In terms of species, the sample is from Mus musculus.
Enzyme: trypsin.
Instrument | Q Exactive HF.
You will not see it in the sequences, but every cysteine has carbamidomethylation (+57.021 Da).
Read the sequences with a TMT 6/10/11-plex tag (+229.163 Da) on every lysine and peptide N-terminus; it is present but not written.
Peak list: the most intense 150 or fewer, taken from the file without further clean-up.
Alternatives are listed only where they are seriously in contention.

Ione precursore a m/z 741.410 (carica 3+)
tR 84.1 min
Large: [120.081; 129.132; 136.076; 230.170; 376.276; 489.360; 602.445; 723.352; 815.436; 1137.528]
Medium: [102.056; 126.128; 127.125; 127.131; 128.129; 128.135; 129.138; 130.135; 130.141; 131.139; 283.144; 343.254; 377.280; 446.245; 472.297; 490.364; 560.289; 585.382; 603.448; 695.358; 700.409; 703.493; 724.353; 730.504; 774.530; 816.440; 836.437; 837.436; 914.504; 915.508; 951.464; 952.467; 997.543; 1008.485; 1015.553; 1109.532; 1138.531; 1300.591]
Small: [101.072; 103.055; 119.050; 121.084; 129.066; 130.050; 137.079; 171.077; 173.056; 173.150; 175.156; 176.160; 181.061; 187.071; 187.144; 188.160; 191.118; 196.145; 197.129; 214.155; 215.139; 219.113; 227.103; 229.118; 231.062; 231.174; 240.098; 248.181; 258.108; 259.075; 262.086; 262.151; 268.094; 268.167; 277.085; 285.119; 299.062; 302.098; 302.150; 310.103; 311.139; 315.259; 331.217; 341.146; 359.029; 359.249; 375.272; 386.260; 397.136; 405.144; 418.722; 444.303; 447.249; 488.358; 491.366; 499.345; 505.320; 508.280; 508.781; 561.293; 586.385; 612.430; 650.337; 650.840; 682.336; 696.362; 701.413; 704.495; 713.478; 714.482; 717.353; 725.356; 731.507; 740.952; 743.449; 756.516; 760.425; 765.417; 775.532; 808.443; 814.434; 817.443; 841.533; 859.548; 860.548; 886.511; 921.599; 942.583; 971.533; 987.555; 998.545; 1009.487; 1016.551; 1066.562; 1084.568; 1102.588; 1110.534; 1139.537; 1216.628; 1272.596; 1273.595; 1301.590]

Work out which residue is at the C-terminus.
Lysine (K)

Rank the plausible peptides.
LELDDVTSNM(ox)EQIIK (99%)

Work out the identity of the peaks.
imm(Q) (101.072), imm(E) (102.056), reporter ion (126.128), reporter ion (127.125), reporter ion (127.131), reporter ion (128.129), reporter ion (128.135), reporter ion (129.132), reporter ion (129.138), reporter ion (130.135), reporter ion (130.141), reporter ion (131.139), int. LD (229.118), whole tag (230.170), int. DD (231.062), whole tag 13C (231.174), int. EQ-H2O (240.098), int. EQ (258.108), int. M(ox)E-H2O (259.075), int. NM(ox) (262.086), int. M(ox)E (277.085), a1 (315.259), b1 (343.254), y1-NH3 (359.249), y1 (376.276), y1 13C (377.280), int. M(ox)EQ (405.144), a2 (444.303), b2 (472.297), y2 (489.360), y2 13C (490.364), y2 13C2 (491.366), b3 (585.382), b3 13C (586.385), y3 (602.445), y3 13C (603.448), b4 (700.409), b4 13C (701.413), y4-NH3 (713.478), y4-NH3 13C (714.482), y4 (730.504), y4 13C (731.507), b5 (815.436), b5 13C (816.440), b5 13C2 (817.443), y5-H2O (841.533), y5 (859.548), y5 13C (860.548), a6 (886.511), b6 (914.504), b6 13C (915.508), y6-CH4SO (942.583), a7 (987.555), b7-H2O (997.543), b7-H2O 13C (998.545), b7 (1015.553), b7 13C (1016.551), b8-H2O (1084.568), b8 (1102.588), b9 (1216.628)